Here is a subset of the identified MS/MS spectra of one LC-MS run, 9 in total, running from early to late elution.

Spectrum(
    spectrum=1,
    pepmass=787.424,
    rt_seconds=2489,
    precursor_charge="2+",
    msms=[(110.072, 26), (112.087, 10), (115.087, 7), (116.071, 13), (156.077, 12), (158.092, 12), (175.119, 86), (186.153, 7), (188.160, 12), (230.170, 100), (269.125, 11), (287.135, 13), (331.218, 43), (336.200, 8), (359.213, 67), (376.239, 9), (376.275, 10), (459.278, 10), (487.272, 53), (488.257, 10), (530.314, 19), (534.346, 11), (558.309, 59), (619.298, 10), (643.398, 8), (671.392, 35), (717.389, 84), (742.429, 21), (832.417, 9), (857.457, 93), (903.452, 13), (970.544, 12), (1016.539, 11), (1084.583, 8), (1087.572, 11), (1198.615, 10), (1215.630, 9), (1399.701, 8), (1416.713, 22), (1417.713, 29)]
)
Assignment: [TMT6plex]-EQALADLNSVER
Certainty: 99%
Close rivals: nothing close
Peaks accounted for: 112.09 = imm R-NH3, 158.09 = y1-NH3, 175.12 = y1, 230.17 = tag ion, 287.14 = y2-NH3, 331.22 = a1, 359.21 = b1, 459.28 = a2, 487.27 = b2, 530.31 = a3, 558.31 = b3, 643.40 = a4, 671.39 = b4, 717.39 = y6, 742.43 = b5, 832.42 = y7, 857.46 = b6, 903.45 = y8, 970.54 = b7, 1016.54 = y9, 1084.58 = b8, 1087.57 = y10, 1198.62 = y11-NH3, 1215.63 = y11

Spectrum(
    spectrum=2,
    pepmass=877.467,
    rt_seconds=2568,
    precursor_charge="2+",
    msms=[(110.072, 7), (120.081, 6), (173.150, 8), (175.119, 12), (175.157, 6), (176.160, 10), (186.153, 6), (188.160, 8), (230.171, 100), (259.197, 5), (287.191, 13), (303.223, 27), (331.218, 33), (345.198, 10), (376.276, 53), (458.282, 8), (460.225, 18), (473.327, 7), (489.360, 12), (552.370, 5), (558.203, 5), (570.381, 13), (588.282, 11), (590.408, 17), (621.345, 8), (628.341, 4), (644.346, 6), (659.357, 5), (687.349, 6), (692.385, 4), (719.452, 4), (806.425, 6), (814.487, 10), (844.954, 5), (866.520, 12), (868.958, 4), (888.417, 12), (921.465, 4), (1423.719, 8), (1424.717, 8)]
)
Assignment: [TMT6plex]-TPSEEDFETIK[TMT6plex]
Certainty: 99%
Close rivals: nothing close
Peaks accounted for: 120.08 = imm F, 230.17 = tag ion, 303.22 = a1, 331.22 = b1, 376.28 = y1, 489.36 = y2, 558.20 = int. PSEED, 590.41 = y3, 644.35 = b4, 719.45 = y4, 866.52 = y5, 868.96 = precursor-NH3++, 888.42 = b6, 1423.72 = y10, 1424.72 = y10 iso1

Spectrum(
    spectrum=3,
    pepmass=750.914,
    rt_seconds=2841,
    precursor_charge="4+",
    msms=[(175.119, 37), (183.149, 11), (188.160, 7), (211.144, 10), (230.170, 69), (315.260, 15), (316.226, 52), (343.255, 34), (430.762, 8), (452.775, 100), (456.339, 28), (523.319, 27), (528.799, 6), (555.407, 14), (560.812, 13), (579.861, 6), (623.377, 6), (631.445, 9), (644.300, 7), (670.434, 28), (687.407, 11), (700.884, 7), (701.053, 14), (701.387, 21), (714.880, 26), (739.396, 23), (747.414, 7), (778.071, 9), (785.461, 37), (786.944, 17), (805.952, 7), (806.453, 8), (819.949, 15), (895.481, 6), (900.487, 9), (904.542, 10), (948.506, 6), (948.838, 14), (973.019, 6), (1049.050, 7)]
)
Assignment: [TMT6plex]-LLVDDDRGVSEPLLETDTGDK[TMT6plex]VR
Certainty: 99%
Close rivals: nothing close
Peaks accounted for: 175.12 = y1, 183.15 = int. PL-CO, 211.14 = int. PL, 230.17 = tag ion, 315.26 = a1, 316.23 = y3++, 343.26 = b1, 452.78 = y6++, 456.34 = b2, 528.80 = b7++, 555.41 = b3, 560.81 = y8++, 631.45 = y3, 670.43 = b4, 701.05 = y17+++, 701.39 = y17+++ iso1, 714.88 = b11++, 739.40 = y18+++, 785.46 = b5, 786.94 = y12++, 819.95 = b13++, 900.49 = b6, 904.54 = y6, 973.02 = y16++, 1049.05 = b17++

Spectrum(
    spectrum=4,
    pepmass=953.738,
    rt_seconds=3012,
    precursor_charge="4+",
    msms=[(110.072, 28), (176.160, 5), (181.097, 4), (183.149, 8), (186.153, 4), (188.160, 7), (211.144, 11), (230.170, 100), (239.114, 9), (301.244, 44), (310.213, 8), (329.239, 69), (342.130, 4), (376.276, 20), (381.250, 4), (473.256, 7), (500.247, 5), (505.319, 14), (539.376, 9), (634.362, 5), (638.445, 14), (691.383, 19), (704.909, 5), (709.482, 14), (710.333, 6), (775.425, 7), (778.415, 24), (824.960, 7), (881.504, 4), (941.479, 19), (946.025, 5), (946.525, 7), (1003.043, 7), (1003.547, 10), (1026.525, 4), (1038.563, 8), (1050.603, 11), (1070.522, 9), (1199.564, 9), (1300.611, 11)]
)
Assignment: [TMT6plex]-VPLVAPEDLRDDVIENAPTTHTEEYSGEEK[TMT6plex]
Certainty: 99%
Close rivals: nothing close
Peaks accounted for: 110.07 = imm H, 183.15 = int. PL-CO, 211.14 = int. PL, 230.17 = tag ion, 239.11 = int. TH, 301.24 = a1, 310.21 = int. PLV, 329.24 = b1, 342.13 = int. PED, 376.28 = y1, 381.25 = int. PLVA, 500.25 = int. DLRD, 505.32 = y2, 539.38 = b3, 634.36 = y3, 638.45 = b4, 691.38 = y4, 709.48 = b5, 710.33 = y10-H2O++, 775.43 = b12++, 778.42 = y5, 824.96 = b13++, 881.50 = b14++, 941.48 = y6, 946.03 = b15++, 946.53 = b15++ iso1, 1003.04 = b16++, 1003.55 = b16++ iso1, 1038.56 = b17++, 1050.60 = b8, 1070.52 = y7, 1199.56 = y8, 1300.61 = y9

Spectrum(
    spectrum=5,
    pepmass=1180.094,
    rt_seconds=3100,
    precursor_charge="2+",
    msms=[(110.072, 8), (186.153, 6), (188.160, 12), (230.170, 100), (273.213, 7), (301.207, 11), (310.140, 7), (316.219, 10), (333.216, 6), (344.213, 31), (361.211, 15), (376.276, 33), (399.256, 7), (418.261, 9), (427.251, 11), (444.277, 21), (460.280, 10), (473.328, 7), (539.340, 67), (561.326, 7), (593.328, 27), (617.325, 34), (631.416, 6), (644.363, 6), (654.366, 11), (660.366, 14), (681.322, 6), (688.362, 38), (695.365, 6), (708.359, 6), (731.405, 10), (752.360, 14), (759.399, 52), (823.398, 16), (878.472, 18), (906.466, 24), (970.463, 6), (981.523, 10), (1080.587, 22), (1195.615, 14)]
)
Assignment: [TMT6plex]-MVTM[Oxidation]VEIDQM[Oxidation]VIDGC[Carbamidomethyl]K[TMT6plex]
Certainty: 90%
Close rivals: nothing close
Peaks accounted for: 230.17 = tag ion, 333.22 = a1, 361.21 = b1, 376.28 = y1, 460.28 = b2, 561.33 = b3, 593.33 = y3, 644.36 = b4-CH4SO, 708.36 = b4

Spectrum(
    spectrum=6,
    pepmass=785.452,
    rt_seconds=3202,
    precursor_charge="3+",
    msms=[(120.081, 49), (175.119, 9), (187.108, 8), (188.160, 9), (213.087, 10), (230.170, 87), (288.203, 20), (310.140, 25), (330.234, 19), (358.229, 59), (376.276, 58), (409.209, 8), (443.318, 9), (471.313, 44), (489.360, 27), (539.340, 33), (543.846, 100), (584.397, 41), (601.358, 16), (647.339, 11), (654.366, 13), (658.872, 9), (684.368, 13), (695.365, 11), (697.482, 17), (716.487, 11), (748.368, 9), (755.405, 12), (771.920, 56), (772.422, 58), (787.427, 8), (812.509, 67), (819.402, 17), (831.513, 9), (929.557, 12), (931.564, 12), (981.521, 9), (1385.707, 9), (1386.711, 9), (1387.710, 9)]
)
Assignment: [TMT6plex]-QLLIDPEDDVRDNILK[TMT6plex]
Certainty: 99%
Close rivals: nothing close
Peaks accounted for: 213.09 = int. DP, 230.17 = tag ion, 330.23 = a1, 358.23 = b1, 376.28 = y1, 443.32 = a2, 471.31 = b2, 489.36 = y2, 543.85 = y7++, 584.40 = b3, 601.36 = y8++, 658.87 = y9++, 697.48 = b4, 716.49 = y4, 771.92 = y11++, 772.42 = y11++ iso1, 812.51 = b5, 831.51 = y5, 981.52 = b15-NH3++

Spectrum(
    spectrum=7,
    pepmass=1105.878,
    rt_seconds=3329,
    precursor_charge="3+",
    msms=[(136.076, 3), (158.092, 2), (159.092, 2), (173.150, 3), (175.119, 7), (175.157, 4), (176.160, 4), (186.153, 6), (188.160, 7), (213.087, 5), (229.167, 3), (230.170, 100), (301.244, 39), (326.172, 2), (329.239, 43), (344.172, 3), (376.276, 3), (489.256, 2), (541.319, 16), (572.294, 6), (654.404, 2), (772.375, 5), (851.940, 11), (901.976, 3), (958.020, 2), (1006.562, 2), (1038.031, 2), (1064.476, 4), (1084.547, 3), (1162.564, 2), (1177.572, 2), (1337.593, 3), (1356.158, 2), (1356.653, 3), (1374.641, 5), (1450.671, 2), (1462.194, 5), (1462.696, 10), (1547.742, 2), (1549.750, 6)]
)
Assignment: [TMT6plex]-VPDITEC[Carbamidomethyl]K[TMT6plex]EGDVLC[Carbamidomethyl]IYEAEM[Oxidation]QWR
Certainty: 90%
Close rivals: nothing close
Peaks accounted for: 136.08 = imm Y, 158.09 = y1-NH3, 159.09 = imm W, 175.12 = y1, 213.09 = int. PD, 230.17 = tag ion, 301.24 = a1, 326.17 = int. PDI, 329.24 = b1, 344.17 = y2-NH3, 489.26 = y3, 541.32 = b3, 572.29 = y4-CH4SO, 654.40 = b4, 772.38 = y6-CH4SO, 851.94 = b11++, 958.02 = b13++, 1038.03 = b14++, 1064.48 = y8-CH4SO, 1084.55 = precursor-CH4SO+++, 1177.57 = y9-CH4SO, 1337.59 = y10-CH4SO, 1450.67 = y11-CH4SO, 1549.75 = y12-CH4SO

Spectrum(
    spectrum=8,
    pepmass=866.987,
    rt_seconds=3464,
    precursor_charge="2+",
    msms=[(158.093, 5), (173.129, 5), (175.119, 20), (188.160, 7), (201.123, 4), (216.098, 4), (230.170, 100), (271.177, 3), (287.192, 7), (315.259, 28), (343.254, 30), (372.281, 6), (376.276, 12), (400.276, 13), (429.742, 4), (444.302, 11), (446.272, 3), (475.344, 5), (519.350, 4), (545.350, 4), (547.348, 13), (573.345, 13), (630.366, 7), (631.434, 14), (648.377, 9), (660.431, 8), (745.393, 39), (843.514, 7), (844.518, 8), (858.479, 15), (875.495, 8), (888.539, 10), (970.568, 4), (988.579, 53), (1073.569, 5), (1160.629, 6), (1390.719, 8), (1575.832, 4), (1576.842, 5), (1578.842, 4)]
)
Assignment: [TMT6plex]-ITEGDLSQLTASIR
Certainty: 99%
Close rivals: nothing close
Peaks accounted for: 158.09 = y1-NH3, 173.13 = int. LS-CO, 175.12 = y1, 201.12 = int. LS, 216.10 = int. SQ, 230.17 = tag ion, 271.18 = y2-NH3, 315.26 = a1, 343.25 = b1, 429.74 = y8-NH3++, 444.30 = b2, 446.27 = y4, 545.35 = a3, 573.35 = b3, 630.37 = b4, 745.39 = b5, 858.48 = b6, 875.50 = y8, 970.57 = y9-H2O, 988.58 = y9, 1073.57 = b8, 1160.63 = y11, 1390.72 = y13

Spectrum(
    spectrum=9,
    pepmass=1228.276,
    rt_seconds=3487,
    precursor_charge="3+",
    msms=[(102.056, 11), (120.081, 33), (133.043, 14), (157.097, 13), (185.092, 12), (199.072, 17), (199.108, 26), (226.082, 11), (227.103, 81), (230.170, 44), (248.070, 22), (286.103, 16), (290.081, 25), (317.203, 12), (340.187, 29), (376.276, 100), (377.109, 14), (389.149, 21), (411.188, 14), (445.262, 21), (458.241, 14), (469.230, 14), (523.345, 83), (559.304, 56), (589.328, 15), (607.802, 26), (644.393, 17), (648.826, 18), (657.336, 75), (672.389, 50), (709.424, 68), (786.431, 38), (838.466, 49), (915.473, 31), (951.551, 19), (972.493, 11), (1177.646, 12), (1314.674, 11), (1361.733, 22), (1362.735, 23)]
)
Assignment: [TMT6plex]-SQNINEGQNVLFSC[Carbamidomethyl]EVSGEPSPEIEWFK[TMT6plex]
Certainty: 99%
Close rivals: nothing close
Peaks accounted for: 102.06 = imm E, 120.08 = imm F, 133.04 = imm C(cam), 157.10 = int. PS-CO, 185.09 = int. PS, 199.11 = int. EP-CO, 227.10 = int. EP, 230.17 = tag ion, 248.07 = int. SC[Carbamidomethyl], 290.08 = int. C[Carbamidomethyl]E, 317.20 = b1, 340.19 = int. PEI, 376.28 = y1, 389.15 = int. C[Carbamidomethyl]EV, 411.19 = int. EPSP, 445.26 = b2, 469.23 = int. PEIE, 523.35 = y2, 559.30 = b3, 589.33 = y7++, 644.39 = a4, 672.39 = b4, 709.42 = y3, 786.43 = b5, 838.47 = y4, 915.47 = b6, 951.55 = y5, 972.49 = b7, 1177.65 = y7, 1361.73 = y9, 1362.74 = y9 iso1

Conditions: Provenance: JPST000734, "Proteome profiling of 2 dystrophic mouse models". Taxon: Mus musculus. Sample details: strain: C57BL/6 background; material: tibialis anterior muscle; health: mixed: healthy and Duchenne muscular dystrophy models; multiplexed genotypes: wild type, mdx, mdx52 (3 mice each); fraction: IEF fraction 21. The digesting enzyme was trypsin. Acquisition: HCD on Q Exactive.